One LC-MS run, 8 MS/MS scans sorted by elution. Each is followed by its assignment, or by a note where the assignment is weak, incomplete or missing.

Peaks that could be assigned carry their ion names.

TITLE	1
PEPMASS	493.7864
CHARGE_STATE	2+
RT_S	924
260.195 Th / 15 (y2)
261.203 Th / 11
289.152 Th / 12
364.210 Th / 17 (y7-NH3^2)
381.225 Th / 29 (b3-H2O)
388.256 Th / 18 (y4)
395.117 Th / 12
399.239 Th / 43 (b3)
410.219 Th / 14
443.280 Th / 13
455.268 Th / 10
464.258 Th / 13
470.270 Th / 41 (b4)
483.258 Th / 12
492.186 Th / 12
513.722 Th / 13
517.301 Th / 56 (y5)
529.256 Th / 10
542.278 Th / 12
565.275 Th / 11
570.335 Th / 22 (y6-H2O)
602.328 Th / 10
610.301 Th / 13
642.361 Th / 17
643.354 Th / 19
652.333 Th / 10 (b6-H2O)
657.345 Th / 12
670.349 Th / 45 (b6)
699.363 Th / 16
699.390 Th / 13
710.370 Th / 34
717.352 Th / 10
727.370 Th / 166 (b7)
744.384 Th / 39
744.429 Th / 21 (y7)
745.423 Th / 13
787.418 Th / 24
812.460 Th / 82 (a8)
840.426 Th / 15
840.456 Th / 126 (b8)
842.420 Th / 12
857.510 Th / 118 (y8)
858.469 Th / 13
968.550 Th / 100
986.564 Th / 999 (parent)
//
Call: ELRAEAGLK (confidence 0.99)
Precursor error: +2.6 ppm; Species: Caulobacter vibrioides

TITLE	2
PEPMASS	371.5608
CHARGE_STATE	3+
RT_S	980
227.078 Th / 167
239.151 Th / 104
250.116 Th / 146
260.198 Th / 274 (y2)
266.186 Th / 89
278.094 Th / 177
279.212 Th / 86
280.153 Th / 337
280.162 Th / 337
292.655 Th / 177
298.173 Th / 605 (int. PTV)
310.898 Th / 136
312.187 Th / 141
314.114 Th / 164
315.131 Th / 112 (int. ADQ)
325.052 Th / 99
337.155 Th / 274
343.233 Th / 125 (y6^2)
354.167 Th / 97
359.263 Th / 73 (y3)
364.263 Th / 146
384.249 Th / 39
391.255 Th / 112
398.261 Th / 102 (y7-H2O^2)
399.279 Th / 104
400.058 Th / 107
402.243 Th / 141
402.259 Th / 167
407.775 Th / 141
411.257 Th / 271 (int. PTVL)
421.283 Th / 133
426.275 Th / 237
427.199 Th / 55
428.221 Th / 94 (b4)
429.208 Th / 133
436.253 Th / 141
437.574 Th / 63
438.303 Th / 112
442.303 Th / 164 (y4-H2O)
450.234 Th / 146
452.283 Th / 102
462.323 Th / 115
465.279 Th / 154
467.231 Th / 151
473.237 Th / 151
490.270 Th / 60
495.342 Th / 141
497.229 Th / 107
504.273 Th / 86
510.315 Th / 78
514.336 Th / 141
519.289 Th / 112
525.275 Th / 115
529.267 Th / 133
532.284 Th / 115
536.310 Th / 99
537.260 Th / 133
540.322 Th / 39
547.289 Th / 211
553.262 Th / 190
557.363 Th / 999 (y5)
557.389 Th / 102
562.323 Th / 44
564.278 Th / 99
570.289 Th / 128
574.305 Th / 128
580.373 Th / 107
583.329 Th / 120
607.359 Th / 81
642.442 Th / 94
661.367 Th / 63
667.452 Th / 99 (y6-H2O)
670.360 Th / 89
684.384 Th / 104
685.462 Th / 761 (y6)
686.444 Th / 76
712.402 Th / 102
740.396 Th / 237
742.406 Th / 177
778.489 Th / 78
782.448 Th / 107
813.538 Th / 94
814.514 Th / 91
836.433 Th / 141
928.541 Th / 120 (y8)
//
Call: IADQKPTVLK (confidence 0.98)
Precursor error: +0.4 ppm; Species: Caulobacter vibrioides

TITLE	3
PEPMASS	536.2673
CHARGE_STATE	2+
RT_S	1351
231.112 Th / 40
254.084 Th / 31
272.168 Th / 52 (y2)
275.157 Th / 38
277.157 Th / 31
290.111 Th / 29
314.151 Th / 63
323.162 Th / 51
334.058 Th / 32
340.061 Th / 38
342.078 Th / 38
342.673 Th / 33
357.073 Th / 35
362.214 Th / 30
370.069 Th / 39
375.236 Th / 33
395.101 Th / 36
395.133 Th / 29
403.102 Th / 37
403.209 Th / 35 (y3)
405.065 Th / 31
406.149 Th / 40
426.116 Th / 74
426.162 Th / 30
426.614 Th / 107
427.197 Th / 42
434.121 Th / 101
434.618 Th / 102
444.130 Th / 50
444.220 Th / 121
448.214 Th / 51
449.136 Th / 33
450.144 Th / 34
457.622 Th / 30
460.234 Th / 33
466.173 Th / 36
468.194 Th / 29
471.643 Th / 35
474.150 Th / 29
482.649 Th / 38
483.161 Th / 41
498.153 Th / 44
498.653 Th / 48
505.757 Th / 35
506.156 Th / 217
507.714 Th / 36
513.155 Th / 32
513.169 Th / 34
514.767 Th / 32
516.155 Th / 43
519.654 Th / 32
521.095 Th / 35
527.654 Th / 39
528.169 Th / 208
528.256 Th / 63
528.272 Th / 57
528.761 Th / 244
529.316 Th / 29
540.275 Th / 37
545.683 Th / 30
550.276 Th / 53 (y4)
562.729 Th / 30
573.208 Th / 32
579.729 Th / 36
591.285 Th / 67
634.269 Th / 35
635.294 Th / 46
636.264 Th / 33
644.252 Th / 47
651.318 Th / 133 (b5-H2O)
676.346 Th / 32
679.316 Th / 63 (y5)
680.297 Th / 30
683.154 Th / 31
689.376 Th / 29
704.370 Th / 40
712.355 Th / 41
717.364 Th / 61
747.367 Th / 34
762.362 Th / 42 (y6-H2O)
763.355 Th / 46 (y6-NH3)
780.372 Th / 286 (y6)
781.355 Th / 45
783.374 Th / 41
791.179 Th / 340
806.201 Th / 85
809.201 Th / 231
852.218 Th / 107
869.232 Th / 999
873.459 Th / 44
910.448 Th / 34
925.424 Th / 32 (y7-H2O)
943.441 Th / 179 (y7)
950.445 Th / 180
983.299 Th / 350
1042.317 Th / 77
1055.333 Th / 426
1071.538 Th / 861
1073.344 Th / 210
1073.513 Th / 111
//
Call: KYTEFMPR (confidence 0.90)
Precursor error: -1.7 ppm; Species: Caulobacter vibrioides

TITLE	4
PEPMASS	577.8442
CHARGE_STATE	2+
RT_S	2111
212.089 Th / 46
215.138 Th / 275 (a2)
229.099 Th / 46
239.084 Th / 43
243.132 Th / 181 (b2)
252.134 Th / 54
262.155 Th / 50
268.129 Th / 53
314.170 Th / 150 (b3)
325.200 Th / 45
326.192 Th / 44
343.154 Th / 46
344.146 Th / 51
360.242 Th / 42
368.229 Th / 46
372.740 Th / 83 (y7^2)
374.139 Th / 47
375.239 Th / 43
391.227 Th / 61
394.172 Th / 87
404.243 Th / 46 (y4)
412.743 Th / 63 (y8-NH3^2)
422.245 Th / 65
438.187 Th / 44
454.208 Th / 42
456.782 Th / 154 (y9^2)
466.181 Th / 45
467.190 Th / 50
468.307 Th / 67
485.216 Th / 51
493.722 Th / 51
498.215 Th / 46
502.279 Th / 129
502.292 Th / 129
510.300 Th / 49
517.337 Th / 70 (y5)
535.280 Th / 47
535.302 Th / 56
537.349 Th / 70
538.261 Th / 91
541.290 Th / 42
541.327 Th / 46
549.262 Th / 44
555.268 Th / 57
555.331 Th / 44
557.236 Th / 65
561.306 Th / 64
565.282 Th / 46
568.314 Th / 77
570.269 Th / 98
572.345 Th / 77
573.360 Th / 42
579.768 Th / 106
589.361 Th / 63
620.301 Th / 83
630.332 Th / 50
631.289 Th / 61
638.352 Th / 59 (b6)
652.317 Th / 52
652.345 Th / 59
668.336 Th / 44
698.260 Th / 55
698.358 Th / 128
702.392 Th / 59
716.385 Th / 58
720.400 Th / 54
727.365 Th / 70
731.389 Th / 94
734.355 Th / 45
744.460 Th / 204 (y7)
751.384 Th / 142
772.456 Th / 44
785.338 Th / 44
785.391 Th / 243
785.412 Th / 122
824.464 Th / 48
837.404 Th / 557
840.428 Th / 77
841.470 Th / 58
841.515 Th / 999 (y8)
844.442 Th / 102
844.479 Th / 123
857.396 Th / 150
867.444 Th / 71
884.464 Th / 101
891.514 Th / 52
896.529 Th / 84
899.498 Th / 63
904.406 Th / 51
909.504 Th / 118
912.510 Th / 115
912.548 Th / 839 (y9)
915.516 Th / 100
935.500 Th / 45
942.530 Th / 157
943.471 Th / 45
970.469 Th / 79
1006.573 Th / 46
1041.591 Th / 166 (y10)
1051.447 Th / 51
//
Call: IEAPNLIVTGK (confidence 0.99)
Precursor error: +2.7 ppm; Species: Caulobacter vibrioides

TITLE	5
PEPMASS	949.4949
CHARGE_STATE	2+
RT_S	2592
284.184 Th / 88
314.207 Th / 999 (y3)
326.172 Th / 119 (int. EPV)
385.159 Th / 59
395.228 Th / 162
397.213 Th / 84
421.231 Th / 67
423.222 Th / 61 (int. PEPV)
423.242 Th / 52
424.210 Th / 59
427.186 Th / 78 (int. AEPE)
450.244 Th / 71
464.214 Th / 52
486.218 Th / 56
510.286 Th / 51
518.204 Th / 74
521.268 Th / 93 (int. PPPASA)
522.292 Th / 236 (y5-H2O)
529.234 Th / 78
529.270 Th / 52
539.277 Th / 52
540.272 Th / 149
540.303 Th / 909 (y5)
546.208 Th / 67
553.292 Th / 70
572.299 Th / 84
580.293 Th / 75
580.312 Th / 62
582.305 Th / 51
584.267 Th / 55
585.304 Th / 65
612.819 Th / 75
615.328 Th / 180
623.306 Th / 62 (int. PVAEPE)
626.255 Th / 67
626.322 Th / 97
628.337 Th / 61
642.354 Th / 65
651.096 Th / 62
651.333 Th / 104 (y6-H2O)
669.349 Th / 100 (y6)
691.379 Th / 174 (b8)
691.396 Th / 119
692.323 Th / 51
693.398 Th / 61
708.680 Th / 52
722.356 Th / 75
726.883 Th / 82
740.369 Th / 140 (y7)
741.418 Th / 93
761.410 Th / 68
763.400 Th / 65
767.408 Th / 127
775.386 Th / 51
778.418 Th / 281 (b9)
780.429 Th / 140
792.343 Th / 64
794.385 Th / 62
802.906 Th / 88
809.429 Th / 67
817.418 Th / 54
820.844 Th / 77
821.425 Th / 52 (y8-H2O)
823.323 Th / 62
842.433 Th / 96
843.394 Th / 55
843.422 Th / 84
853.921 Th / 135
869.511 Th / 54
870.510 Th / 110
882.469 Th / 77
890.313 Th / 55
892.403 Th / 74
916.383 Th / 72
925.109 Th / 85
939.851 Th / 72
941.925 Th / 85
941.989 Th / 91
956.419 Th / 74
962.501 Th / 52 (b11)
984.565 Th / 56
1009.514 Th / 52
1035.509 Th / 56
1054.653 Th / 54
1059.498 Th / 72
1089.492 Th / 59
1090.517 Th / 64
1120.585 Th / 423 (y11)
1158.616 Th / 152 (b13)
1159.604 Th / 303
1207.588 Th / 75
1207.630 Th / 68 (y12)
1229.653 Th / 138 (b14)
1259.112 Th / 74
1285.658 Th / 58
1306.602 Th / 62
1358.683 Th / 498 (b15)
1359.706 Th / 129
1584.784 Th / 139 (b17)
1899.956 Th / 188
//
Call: GPPPASALSPSPVAEPEPVV (confidence 0.90)
Precursor error: -4.2 ppm; Species: Caulobacter vibrioides

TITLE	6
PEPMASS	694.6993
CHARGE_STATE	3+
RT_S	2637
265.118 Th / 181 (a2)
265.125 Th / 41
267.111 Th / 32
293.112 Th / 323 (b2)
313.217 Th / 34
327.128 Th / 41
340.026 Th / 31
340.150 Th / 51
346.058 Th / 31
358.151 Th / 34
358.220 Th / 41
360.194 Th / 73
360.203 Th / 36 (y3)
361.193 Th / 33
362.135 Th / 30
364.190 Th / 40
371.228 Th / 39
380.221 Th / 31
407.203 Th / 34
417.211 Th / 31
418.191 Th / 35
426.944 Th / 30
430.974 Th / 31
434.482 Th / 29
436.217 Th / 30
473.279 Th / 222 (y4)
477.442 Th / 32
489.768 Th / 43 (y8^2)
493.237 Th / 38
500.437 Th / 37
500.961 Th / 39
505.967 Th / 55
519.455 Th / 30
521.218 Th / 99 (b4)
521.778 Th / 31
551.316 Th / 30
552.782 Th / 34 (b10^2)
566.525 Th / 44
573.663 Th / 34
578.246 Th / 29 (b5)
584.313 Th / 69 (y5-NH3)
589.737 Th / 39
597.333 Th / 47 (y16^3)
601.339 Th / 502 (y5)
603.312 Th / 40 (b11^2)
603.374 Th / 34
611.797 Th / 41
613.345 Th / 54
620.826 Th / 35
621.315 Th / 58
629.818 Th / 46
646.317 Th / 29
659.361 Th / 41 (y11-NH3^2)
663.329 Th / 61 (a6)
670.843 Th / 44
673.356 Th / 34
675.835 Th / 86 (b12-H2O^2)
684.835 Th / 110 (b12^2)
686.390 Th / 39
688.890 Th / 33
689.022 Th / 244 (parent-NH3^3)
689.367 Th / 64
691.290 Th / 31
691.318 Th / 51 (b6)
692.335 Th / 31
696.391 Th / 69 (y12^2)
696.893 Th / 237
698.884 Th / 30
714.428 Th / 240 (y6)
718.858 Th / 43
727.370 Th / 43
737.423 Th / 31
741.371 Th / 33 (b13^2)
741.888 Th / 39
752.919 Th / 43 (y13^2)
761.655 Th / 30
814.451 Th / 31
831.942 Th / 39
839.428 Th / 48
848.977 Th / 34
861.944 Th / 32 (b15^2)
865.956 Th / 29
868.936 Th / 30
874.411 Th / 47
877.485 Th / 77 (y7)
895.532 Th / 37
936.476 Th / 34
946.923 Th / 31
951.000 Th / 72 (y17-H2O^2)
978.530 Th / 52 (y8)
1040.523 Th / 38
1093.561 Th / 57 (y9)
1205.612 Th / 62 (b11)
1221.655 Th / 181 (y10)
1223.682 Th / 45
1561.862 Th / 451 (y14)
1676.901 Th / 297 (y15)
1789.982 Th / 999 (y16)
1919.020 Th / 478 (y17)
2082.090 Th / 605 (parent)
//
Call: YELDGLGLKDTYLQINAR (confidence 0.99)
Precursor error: -1.6 ppm; Species: Caulobacter vibrioides

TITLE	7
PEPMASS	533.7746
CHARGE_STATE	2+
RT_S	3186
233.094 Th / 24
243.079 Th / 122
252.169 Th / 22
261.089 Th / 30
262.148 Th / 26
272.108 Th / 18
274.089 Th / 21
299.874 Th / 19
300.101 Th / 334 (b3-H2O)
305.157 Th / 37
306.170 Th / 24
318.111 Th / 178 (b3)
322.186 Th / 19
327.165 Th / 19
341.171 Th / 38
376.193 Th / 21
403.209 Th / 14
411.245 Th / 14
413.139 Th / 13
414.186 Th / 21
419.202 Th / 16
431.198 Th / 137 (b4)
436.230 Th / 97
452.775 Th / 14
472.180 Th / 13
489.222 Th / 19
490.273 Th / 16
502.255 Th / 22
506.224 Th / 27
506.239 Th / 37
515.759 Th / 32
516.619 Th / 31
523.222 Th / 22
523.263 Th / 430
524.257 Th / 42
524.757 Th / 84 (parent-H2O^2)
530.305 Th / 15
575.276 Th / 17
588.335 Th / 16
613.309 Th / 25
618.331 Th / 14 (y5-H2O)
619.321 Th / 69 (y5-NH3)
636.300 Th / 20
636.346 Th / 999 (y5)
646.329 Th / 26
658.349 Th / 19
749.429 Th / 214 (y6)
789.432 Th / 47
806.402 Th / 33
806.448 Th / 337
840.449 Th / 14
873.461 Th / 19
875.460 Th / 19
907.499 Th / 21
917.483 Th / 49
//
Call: ADMLDAFRK (confidence 0.45); something unlisted (confidence 0.55)

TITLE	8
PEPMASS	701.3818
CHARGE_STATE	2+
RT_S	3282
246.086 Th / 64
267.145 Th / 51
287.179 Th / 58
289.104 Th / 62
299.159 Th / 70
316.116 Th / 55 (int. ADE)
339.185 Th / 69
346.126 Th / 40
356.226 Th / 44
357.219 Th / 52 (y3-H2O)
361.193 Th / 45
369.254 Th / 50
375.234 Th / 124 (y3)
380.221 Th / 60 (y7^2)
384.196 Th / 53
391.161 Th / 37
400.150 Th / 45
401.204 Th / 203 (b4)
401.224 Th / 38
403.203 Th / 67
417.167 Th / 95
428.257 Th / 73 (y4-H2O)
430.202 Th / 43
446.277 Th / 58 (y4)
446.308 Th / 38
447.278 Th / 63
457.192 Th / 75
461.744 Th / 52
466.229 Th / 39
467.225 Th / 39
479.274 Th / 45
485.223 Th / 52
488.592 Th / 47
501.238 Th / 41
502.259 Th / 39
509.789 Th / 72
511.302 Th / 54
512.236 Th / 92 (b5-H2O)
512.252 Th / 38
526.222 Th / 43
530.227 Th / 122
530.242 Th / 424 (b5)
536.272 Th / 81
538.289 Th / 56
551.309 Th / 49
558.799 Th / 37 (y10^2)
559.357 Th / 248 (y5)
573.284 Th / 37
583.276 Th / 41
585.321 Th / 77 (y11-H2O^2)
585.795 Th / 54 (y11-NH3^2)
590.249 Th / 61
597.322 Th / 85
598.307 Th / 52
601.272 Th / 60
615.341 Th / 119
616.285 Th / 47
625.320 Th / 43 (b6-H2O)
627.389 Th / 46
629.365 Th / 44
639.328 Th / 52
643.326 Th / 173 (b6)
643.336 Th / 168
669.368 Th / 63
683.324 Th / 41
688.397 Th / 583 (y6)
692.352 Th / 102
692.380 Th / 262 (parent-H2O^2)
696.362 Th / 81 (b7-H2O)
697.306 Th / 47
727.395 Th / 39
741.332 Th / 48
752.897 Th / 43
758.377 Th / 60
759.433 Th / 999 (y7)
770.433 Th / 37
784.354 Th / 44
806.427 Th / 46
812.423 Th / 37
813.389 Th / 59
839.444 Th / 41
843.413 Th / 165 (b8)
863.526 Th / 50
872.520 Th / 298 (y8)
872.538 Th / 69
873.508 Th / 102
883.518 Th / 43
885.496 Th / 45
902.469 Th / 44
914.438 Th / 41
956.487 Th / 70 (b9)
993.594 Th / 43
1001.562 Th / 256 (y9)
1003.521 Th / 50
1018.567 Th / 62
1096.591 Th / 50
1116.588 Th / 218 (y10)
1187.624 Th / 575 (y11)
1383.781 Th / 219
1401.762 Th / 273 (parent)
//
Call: TLADEIAELALSR (confidence 0.99)
Precursor error: -1.5 ppm; Species: Caulobacter vibrioides

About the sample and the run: The biological material was derived from Caulobacter vibrioides NA1000. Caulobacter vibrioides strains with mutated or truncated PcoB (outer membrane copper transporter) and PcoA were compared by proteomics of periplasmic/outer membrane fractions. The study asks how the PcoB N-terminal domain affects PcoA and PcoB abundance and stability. Sample conditions: strain: NA1000; medium: PYE. The digestion used trypsin. MS used: timsTOF Pro.